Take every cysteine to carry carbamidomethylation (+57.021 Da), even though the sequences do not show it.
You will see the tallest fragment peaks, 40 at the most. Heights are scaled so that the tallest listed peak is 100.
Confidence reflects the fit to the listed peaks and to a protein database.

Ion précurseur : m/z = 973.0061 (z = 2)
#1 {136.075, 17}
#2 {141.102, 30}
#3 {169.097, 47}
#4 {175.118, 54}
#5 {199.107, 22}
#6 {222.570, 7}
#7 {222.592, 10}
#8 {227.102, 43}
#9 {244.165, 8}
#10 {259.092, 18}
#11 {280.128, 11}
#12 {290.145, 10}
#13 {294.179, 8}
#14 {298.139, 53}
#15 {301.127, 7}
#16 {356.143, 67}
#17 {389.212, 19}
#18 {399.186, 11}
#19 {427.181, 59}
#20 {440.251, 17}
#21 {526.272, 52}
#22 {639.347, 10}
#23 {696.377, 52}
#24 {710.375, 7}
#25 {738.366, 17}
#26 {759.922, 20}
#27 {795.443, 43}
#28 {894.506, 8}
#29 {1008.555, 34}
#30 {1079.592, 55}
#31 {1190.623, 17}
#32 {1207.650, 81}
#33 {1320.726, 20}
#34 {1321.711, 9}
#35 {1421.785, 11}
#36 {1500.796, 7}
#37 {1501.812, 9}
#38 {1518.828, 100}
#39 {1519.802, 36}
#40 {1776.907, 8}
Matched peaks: 141.10 a2, 169.10 b2, 175.12 y1, 199.11 int. PT, 227.10 int. PE, 259.09 int. EE, 280.13 b3-H2O, 290.15 y2, 298.14 b3, 356.14 int. PEE, 389.21 y3, 399.19 a4, 427.18 b4, 440.25 int. PTIQ, 526.27 y4, 639.35 y5, 696.38 y6, 738.37 b7, 759.92 y14²⁺, 795.44 y7, 894.51 y8, 1008.56 y9, 1079.59 y10, 1190.62 y11-NH3, 1207.65 y11, 1320.73 y12, 1421.79 y13, 1501.81 y14-NH3, 1518.83 y14, 1776.91 y16
Interpretation: APEEPTIQANVVGIHVDR
Confidence in the match: high
Elemental formula: C84H137N25O28
Calculated monoisotopic mass: 1944.0065 Da
Error: -4.5 ppm
Matched intensity: 90%
Backbone bonds with an ion: 16 of 17
Neutral mass: 1943.998 Da

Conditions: The sample derives from Mus musculus. Digested with trypsin. Mass spectrometer Q Exactive HF, fragmentation HCD.